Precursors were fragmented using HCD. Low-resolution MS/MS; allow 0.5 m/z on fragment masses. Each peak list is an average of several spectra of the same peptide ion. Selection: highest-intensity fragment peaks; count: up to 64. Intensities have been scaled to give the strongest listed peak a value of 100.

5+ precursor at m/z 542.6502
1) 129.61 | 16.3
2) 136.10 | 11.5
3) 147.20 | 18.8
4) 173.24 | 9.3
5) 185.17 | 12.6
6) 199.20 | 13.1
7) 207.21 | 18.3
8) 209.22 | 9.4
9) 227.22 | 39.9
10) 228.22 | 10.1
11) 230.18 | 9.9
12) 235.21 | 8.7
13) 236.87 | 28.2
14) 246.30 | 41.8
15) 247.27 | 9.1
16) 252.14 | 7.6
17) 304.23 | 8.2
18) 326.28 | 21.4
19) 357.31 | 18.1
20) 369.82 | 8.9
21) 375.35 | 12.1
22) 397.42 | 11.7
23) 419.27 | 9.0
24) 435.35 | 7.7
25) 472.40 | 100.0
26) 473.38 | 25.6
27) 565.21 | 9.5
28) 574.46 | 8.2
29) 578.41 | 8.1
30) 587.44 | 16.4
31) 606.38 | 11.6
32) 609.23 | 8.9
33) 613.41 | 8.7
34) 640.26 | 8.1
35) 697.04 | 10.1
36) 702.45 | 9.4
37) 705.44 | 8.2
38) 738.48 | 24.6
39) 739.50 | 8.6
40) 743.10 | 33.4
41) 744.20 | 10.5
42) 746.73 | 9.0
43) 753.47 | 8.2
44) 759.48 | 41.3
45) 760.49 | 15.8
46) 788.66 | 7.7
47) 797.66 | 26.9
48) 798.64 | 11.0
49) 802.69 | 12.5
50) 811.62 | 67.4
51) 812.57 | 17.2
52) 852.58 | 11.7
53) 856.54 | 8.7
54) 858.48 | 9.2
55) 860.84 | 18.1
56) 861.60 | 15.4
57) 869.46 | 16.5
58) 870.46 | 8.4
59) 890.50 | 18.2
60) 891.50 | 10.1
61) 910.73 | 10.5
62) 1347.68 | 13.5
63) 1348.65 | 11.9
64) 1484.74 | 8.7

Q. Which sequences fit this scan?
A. TQNHQEMFSLMHHVVMGDDPEVK [99%]

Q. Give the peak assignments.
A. 147.20 -> y1, 230.18 -> b2, 236.87 -> y4^2, 246.30 -> y2, 326.28 -> b3-H2O, 357.31 -> y3-H2O, 369.82 -> b6^2, 375.35 -> y3, 435.35 -> b7^2, 472.40 -> y4, 473.38 -> y4 iso1, 587.44 -> y5, 609.23 -> b5 or b10^2, 613.41 -> y11^2, 702.45 -> y6, 738.48 -> b6 or y13-H2O^2, 743.10 -> b12^2, 759.48 -> y7, 760.49 -> y7 iso1, 802.69 -> b13-H2O^2, 811.62 -> b13^2, 869.46 -> b7, 870.46 -> b7 iso1, 890.50 -> y8, 891.50 -> y8 iso1, 910.73 -> b15^2, 1347.68 -> b11, 1348.65 -> b11 iso1, 1484.74 -> b12

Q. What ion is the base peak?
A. That peak, m/z 472.40, is y4: the last 4 residues (PEVK), charge 1+.

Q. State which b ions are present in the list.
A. b2, b6, b7, b11, b12, b13 and b15.

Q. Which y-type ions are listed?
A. y1, y2, y3, y4, y5, y6, y7, y8 and y11.

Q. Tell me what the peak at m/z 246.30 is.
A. Peak at m/z 246.30, assigned y2: the last 2 residues (VK), charge 1+.